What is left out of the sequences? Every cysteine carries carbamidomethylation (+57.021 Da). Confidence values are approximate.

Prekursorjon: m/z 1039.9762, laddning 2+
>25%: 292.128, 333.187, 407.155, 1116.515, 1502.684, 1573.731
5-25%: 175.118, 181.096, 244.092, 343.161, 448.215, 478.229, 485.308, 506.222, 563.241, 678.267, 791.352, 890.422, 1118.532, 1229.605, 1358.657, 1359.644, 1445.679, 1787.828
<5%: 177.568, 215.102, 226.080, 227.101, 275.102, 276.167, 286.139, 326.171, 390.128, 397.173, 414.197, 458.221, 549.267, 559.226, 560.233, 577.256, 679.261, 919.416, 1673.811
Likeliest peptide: YQDVAGSEIPEVIDDDGTR
Confidence in the match: 0.99
Alternatives: n/a
Mods: none; Elemental formula: C87H135N23O36; Calculated mass: 2077.9440 Da; Precursor error: -3.0 ppm; Explained intensity: 87%; Bonds covered: 15 of 18; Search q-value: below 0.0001; Measured neutral mass: 2077.938 Da; Residues whose order the peaks leave open: Y1-Q2, S7-E8, P10-E11
Fragment matches:
175.118 → y_1
215.102 → internal DV
227.101 → internal PE
244.092 → internal QD
275.102 → b_2-NH3
276.167 → y_2
286.139 → internal DVA
292.128 → b_2
326.171 → internal PEV
333.187 → y_3
343.161 → internal QDV
390.128 → b_3-NH3
407.155 → b_3
414.197 → internal QDVA
448.215 → y_4
478.229 → a_4
506.222 → b_4
549.267 → a_5
560.233 → b_5-NH3
563.241 → y_5
577.256 → b_5
678.267 → y_6
791.352 → y_7
890.422 → y_8
1116.515 → y_10
1229.605 → y_11
1445.679 → y_13
1502.684 → y_14
1573.731 → y_15
1787.828 → y_17

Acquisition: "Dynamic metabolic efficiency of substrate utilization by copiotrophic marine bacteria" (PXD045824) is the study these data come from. The study covers Alteromonas macleodii and Ruegeria pomeroyi DSS-3. Experimental condition: strain: DSS-3; material: cells; medium: acetate. The protease used was trypsin. Analysis was carried out on Orbitrap Fusion.